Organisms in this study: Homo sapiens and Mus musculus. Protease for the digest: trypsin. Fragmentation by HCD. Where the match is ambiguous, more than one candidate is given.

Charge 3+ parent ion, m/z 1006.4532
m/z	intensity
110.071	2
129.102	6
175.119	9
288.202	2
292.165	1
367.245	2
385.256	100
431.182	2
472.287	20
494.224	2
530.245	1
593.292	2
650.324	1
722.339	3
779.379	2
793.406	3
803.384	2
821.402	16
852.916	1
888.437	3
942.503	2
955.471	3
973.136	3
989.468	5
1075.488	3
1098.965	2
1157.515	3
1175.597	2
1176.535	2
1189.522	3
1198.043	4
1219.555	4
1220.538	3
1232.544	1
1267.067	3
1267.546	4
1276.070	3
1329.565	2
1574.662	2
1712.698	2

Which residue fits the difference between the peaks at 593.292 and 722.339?
The observed gap, 129.047, agrees with the residue mass of glutamate (E), 129.043.

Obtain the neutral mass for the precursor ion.
A neutral mass of 3016.338 Da follows from (m/z − 1.00728) × 3.

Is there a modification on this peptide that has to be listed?
Yes, as follows: trioxidation on C25.

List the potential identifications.
KYSDVEVPASVTGHSFASDGDSGTC(+47.98)SPLR (good, 85%)

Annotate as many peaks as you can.
175.119 [y1] | 288.202 [y2] | 385.256 [y3] | 472.287 [y4] | 1098.965 [y22++] | 292.165 [b2] | 494.224 [b4] | 593.292 [b5] | 722.339 [b6] | 821.402 [b7] | 1175.597 [b11] | 779.379 [b15++] | 852.916 [b16++] | 888.437 [b17++] | 989.468 [b19++] | 1075.488 [b21++] | 1198.043 [b24++] | 367.245 [y3-H2O] | 1189.522 [b24-NH3++] | 793.406 [a7] | 110.071 [imm H]

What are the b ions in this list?
b2, b4, b5, b6, b7, b11, b15, b16, b17, b19, b21 and b24.

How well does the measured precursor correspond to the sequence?
The theoretical m/z is 1006.4525, which gives an error of +0.7 ppm.